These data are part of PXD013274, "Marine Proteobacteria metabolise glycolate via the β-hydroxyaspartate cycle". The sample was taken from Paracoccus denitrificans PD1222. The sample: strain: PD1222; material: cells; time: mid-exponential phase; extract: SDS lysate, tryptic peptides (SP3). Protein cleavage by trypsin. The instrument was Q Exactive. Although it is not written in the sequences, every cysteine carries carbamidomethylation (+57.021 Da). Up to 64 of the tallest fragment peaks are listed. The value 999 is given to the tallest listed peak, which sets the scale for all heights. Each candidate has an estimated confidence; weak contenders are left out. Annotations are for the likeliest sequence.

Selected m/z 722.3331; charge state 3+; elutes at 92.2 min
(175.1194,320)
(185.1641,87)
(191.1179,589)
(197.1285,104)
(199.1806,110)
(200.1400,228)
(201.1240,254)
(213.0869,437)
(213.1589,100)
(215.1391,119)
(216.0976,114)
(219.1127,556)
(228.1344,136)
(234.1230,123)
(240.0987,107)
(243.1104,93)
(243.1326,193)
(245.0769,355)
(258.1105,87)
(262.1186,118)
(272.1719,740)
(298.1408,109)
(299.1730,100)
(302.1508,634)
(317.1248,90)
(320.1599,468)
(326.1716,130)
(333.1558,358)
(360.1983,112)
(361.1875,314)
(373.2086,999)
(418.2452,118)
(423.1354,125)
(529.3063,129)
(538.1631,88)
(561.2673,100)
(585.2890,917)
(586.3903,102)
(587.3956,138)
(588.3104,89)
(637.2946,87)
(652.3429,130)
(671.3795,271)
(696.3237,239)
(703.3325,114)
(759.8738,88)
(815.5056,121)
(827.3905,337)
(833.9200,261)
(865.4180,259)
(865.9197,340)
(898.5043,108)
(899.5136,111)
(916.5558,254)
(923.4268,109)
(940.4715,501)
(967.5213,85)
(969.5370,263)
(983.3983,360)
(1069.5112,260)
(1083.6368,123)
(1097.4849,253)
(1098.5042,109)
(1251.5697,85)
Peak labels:
m/z 373.2086: y3 +PEK
m/z 585.2890: y5 +PD
m/z 827.3905: y7 +NQ
m/z 940.4715: y8 +L
m/z 1069.5112: y9 +E
m/z 219.1127: b2 +FA
m/z 333.1558: b3 +N
m/z 561.2673: b5 +ID
m/z 983.3983: b8 +CFD
m/z 696.3237: y6-NH3
m/z 191.1179: a2
m/z 299.1730: internal ANI
m/z 423.1354: internal DCF
m/z 538.1631: internal DCFD
Proposed sequence: FANIDCFDIELNQPDPEK (confidence 99%)
Formula: C95H141N23O33S; Monoisotopic mass: 2163.9783 Da; Error: -0.4 ppm; Bonds covered: 9 of 17; Protein: Malate dehydrogenase (Oxaloacetate-decarboxylating) (NADP(+))., Phosphate acetyltransferase (Pden_2224, A1B472); Order not shown by the fragments: F1-A2, I4-D5, C6-D8, N12-Q13, P14-D15, P16-K18